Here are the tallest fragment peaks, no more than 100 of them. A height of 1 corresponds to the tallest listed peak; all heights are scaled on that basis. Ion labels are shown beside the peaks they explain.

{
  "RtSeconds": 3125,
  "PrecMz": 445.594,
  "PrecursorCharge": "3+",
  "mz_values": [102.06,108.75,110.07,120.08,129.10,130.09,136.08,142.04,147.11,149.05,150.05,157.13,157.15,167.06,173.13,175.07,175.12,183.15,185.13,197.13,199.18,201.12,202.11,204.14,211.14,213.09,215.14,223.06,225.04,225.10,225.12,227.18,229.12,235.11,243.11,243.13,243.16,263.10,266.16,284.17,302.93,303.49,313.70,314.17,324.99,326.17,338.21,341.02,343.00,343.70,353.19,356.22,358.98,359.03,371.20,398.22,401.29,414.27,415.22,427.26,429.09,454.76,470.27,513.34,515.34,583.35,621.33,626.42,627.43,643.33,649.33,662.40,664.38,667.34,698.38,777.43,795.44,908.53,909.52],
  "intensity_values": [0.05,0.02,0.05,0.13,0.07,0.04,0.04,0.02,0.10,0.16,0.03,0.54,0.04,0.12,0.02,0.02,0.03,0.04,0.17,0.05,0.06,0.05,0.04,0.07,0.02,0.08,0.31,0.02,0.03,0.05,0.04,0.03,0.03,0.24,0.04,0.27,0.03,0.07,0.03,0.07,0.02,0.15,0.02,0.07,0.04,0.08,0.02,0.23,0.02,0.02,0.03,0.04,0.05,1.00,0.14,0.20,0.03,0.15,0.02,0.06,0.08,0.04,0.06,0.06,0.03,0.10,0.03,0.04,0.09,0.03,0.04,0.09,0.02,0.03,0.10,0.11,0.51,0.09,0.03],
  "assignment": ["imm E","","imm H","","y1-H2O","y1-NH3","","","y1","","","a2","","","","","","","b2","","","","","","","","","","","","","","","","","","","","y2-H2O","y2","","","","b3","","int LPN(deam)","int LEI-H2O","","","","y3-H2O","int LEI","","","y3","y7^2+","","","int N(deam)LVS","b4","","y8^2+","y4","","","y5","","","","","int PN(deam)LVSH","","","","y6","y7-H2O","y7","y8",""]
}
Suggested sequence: ALEILPN(deam)LVSHK
Chance of being right: 0.99
Mods: deamidation on N7 | Share of listed intensity explained: 38% | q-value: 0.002 | Source protein: T-complex protein 1 subunit theta (CCT8, Q7K3J0) | Position in protein: 139-150 | Measured neutral mass: 1333.760 Da

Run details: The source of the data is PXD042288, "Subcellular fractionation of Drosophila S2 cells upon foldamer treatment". Organism(s): Drosophila melanogaster. Sample conditions: material: cultured cells; medium: Schneider's Drosophila medium; time: 48 h. Enzyme used for proteolysis: trypsin. Tandem mass spectra were obtained on Q Exactive HF by means of HCD fragmentation.